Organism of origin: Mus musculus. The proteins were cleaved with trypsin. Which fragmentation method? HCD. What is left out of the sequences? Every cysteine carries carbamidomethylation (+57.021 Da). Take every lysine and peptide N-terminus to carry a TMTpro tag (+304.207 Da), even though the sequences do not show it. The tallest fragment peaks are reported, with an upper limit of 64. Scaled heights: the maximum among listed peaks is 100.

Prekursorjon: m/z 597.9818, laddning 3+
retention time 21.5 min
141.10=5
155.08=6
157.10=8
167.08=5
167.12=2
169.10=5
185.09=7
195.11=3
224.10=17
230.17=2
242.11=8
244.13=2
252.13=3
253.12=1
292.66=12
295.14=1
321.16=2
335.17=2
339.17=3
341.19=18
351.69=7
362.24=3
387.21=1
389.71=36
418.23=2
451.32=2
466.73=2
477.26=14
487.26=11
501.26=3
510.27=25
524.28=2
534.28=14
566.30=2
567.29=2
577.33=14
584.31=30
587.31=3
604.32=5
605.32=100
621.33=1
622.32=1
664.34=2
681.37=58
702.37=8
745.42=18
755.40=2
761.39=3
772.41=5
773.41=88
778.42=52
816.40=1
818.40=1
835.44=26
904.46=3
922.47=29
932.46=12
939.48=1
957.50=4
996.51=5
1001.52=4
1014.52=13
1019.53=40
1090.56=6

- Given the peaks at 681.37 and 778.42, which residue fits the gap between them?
  Measured gap 97.05 versus residue mass 97.05: a match to proline (P).

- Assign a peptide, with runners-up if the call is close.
  * GDGAPAPSGPPPPGTGR (prob. 99%)

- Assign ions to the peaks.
  605.32 = b4 | 773.41 = b6 | 681.37 = y7 | 778.42 = y8 | 1019.53 = y11 | 389.71 = y8(2+) | 584.31 = y6 | 922.47 = y10 | 835.44 = y9 | 510.27 = y11(2+) | 341.19 = y7(2+) | 745.42 = a6 | 224.10 = PSG-H2O internal | 477.26 = b2 | 534.28 = b3 | 577.33 = a4 | 1014.52 = b9 | 292.66 = y6(2+) | 487.26 = y5 | 702.37 = b5 | 242.11 = PSG internal | 157.10 = PS-CO internal | 185.09 = PS internal | 155.08 = GP internal | 1090.56 = y12 | 167.08 = PS-H2O internal | 169.10 = AP internal | 141.10 = AP-CO internal | 996.51 = b9-H2O | 1001.52 = y11-H2O | 957.50 = b8 | 195.11 = PP internal | 339.17 = PSGP internal | 587.31 = b4-H2O | 501.26 = y11-H2O(2+) | 362.24 = b1 | 904.46 = y10-H2O | 761.39 = y8-NH3 | 252.13 = GPP internal | 755.40 = b6-H2O | 567.29 = y6-NH3 | 167.12 = PP-CO internal | 418.23 = y9(2+) | 244.13 = y5(2+) | 664.34 = y7-NH3 | 566.30 = y6-H2O | 939.48 = b8-H2O

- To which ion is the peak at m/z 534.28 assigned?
  m/z 534.28 is due to b3, that is, the first 3 residues (GDG), charge 1+.